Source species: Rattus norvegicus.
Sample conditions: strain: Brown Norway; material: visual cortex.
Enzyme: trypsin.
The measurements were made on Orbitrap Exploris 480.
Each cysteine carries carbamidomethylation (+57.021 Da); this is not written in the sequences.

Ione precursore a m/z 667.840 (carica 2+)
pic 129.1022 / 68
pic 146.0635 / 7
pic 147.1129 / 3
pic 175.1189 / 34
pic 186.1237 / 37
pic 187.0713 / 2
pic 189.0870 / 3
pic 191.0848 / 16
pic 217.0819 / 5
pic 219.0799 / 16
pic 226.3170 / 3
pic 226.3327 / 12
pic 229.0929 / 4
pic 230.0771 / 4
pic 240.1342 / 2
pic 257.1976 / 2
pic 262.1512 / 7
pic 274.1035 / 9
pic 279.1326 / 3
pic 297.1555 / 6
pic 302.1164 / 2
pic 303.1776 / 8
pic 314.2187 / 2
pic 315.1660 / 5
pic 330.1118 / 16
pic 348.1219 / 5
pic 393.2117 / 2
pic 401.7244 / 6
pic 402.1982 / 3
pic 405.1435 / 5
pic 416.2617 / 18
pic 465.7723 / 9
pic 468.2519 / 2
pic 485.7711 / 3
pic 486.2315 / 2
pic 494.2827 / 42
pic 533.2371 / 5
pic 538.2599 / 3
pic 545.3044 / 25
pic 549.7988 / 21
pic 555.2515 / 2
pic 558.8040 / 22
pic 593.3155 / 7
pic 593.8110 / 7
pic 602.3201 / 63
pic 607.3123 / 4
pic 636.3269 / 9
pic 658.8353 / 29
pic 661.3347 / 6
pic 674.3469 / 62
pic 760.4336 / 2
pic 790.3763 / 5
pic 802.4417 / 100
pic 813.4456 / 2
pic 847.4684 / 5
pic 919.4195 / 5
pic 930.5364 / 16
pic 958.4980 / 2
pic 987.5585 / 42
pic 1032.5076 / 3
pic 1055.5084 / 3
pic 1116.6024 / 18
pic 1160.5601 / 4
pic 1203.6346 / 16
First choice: MSEGKKEELQR (secure)
Modifications: none
Molecular formula: C54H95N17O20S
Explained intensity: 83%
Bonds covered: 10 of 10
Protein match: Endoplasmic reticulum resident protein 29 (Erp29, P52555)
Neutral mass: 1333.665 Da
Residues whose order the peaks leave open: none
Fragment assignments: 802.4417 [y6+]; 602.3201 [y10++]; 674.3469 [y5+]; 494.2827 [y8++]; 987.5585 [y8+]; 186.1237 [internal GK]; 175.1189 [y1+]; 658.8353 [p-H2O++]; 545.3044 [y4+]; 558.8040 [y9++]; 549.7988 [y9-H2O++]; 1116.6024 [y9+]; 416.2617 [y3+]; 1203.6346 [y10+]; 219.0799 [b2+]; 330.1118 [b3-H2O+]; 191.0848 [a2+]; 930.5364 [y7+]; 274.1035 [internal SEG]; 465.7723 [y7++]; 303.1776 [y2+]; 593.8110 [y10-NH3++]; 593.3155 [y10-H2O++]; 661.3347 [b6+]; 401.7244 [y6++]; 297.1555 [internal EGK-H2O]; 348.1219 [b3+]; 405.1435 [b4+]; 315.1660 [internal EGK]; 919.4195 [b8+]; 790.3763 [b7+]; 533.2371 [b5+]; 217.0819 [internal SE]; 1160.5601 [b10+]; 402.1982 [internal SEGK]; 1032.5076 [b9+]; 189.0870 [internal SE-CO]; 485.7711 [y8-NH3++]; 257.1976 [internal KK]; 314.2187 [internal GKK]; 187.0713 [internal EG]; 393.2117 [y6-NH3++]